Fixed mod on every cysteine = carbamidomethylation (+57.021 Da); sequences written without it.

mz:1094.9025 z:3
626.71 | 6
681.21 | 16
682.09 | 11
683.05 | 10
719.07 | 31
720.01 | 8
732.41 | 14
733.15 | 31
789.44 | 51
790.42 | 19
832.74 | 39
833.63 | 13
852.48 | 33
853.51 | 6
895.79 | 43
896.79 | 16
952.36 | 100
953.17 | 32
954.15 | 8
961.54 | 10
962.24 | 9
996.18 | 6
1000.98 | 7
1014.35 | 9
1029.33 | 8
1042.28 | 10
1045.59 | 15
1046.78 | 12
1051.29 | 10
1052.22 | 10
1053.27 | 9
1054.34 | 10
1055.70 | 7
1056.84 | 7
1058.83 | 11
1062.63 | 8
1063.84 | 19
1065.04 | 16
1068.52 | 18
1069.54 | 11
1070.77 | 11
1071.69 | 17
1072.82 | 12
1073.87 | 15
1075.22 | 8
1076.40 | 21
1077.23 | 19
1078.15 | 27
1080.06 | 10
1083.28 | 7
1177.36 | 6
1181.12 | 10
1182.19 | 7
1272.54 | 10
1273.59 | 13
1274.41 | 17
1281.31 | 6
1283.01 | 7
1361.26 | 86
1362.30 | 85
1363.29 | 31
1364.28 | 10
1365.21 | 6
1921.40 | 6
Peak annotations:
  626.71 b(14)++
  681.21 y(12)++
  719.07 y(6)+
  720.01 y(6)+ 13C
  733.15 b(16)++
  789.44 b(17)++
  832.74 b(18)++
  852.48 b(19)-H2O++
  895.79 b(20)-H2O++
  952.36 b(21)-H2O++
  961.54 b(21)++
  1000.98 b(22)-H2O++
  1051.29 y(20)++
  1054.34 a(12)+
  1177.36 y(10)+
  1181.12 b(13)+
  1182.19 b(13)+ 13C
  1273.59 b(27)-H2O++
  1283.01 b(27)++
  1361.26 y(12)+
  1362.30 y(12)+ 13C
Hits: {"TAN(-nh3)EPSAGTQAAVALVLSGSLPSPFTISQTDLR": 0.25, "TANEPSAGTQ(-nh3)AAVALVLSGSLPSPFTISQTDLR": 0.10}
Localization is not certain.

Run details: The proteins were cleaved with trypsin. Tandem mass spectra were obtained by CID. MS2 resolution: low (0.5 m/z tolerance).